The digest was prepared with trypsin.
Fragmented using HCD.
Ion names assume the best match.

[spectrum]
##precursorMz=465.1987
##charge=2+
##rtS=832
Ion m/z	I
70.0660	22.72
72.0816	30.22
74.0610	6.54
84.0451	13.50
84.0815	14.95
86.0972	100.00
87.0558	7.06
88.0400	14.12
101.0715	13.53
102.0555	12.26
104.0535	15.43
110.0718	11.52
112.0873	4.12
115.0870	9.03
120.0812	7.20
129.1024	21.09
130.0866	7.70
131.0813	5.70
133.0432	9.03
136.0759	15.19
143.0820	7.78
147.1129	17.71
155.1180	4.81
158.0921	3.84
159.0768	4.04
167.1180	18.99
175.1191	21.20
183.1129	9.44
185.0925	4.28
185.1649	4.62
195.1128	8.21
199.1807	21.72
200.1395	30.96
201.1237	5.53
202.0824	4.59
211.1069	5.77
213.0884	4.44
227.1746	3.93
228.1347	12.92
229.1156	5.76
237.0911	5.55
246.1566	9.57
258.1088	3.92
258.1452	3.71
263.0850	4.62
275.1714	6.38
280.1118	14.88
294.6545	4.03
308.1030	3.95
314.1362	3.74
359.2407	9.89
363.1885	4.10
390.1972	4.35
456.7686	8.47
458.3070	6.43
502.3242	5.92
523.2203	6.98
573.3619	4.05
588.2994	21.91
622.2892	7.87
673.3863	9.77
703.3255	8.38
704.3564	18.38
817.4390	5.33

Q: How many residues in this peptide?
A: 7 residues long.

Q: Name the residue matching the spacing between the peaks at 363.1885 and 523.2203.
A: The spacing of 160.0318 matches cysteine (C) with carbamidomethylation, whose residue mass is 160.0306.

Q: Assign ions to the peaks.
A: 147.1129 (y1), 363.1885 (y3), 523.2203 (y4), 622.2892 (y5), 129.1024 (y1-H2O), 130.0866 (y1-NH3), 258.1452 (y2-H2O), 133.0432 (a1), 280.1118 (a2), 72.0816 (immonium V), 84.0451 (immonium E-H2O), 84.0815 (immonium K-NH3), 102.0555 (immonium E), 120.0812 (immonium F)

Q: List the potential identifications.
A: C[+57.0215]FVC[+57.0215]SEK (99%)

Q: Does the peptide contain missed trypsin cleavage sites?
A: Missed sites: 0.

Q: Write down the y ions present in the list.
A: y1, y3, y4 and y5.

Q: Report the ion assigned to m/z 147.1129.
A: Ion: y1. m/z: 147.1129. Corresponds to the last residue (K), charge 1+.

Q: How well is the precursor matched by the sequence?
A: Error in ppm: +4.9 (calculated m/z 465.1964).